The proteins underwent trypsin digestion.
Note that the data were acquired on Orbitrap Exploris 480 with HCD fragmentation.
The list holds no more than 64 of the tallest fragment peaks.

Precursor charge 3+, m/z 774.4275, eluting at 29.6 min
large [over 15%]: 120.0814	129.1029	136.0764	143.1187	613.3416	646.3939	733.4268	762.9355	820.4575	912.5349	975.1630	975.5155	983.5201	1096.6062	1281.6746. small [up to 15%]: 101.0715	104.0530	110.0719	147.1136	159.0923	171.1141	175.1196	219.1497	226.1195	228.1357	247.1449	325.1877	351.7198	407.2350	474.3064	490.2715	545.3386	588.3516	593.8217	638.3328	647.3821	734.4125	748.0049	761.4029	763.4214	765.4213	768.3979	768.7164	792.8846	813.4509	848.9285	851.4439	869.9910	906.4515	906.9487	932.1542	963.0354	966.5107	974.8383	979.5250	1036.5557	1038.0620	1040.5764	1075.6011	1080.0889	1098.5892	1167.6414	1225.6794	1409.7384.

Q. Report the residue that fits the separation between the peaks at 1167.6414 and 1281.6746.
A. For a gap of 114.0332, the match is asparagine (N), with residue mass 114.0429.

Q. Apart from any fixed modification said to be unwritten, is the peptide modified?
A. Modifications to report: none.

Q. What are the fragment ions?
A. {"y(1) +R": 175.1196, "y(5)": 545.3386, "y(6) +T": 646.3939, "y(7) +S": 733.4268, "y(8) +S": 820.4575, "y(9) +Y": 983.5201, "y(10) +L": 1096.6062, "y(11) +A": 1167.6414, "y(12) +N": 1281.6746, "y(13) +Q": 1409.7384, "y(19)++": 1038.0620, "b(2) +FV": 247.1449, "b(4) +KV": 474.3064, "b(5) +N": 588.3516, "b(7) +PQ": 813.4509, "b(7)++": 407.2350, "b(8) +V": 912.5349, "b(9) +Q": 1040.5764, "b(11) +NA": 1225.6794, "b(11)++": 613.3416, "a(2)": 219.1497, "internal PQ": 226.1195, "internal QV": 228.1357, "internal PQV": 325.1877, "immonium Q": 101.0715, "immonium F": 120.0814, "immonium Y": 136.0764}

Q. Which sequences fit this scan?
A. FVKVNPQVQNALYSSTASLVR (99%)

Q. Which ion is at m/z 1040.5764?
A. The signal at m/z 1040.5764 corresponds to b(9), namely the first 9 residues (FVKVNPQVQ), charge 1+.

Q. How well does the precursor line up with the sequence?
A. The error is +2.9 ppm relative to the theoretical m/z of 774.4253.

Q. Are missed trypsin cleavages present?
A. Uncut after K3; total 1.